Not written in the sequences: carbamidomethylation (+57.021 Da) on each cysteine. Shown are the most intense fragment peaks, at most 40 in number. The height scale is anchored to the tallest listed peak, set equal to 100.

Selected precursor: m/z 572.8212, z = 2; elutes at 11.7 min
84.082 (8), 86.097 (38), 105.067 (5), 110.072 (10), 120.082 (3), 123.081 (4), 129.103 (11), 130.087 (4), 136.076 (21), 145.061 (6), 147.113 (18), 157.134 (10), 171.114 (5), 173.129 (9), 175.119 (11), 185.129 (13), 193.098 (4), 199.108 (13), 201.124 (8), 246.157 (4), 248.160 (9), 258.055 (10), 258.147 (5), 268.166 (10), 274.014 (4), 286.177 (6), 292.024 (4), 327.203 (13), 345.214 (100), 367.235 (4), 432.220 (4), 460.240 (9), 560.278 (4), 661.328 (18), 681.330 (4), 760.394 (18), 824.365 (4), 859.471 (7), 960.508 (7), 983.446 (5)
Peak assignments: 86.097 -> imm(L/I) | 157.134 -> a2 | 175.119 -> y1 | 185.129 -> b2 | 246.157 -> y2 | 268.166 -> b3-H2O | 286.177 -> b3 | 367.235 -> b4-H2O | 432.220 -> y4 | 560.278 -> y5 | 661.328 -> y6 | 760.394 -> y7 | 859.471 -> y8 | 960.508 -> y9
Peptide: IATVVTQGEAR (confidence 99%)
Modifications: none | Elemental formula: C48H85N15O17 | Calculated mass: 1143.6248 Da | Mass error: +2.7 ppm | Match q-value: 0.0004 | Protein: Tetraacyldisaccharide 4'-kinase (lpxK, A0A0K2GG44) | Protein positions: 333-343 | Organism: Nitrospira moscoviensis | Observed mass: 1143.628 Da

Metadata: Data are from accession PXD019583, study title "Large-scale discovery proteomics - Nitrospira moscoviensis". Sample source (organism): Nitrospira moscoviensis. Recorded for this sample: strain: M-1; genome: NZ_CP011801.1; material: cells; medium: NOB mineral salts medium with nitrite; setting: membrane bioreactor, steady state; extract: membrane protein fraction (DDM solubilised). Peptides were generated by digestion with trypsin. The peptides were measured on Q Exactive.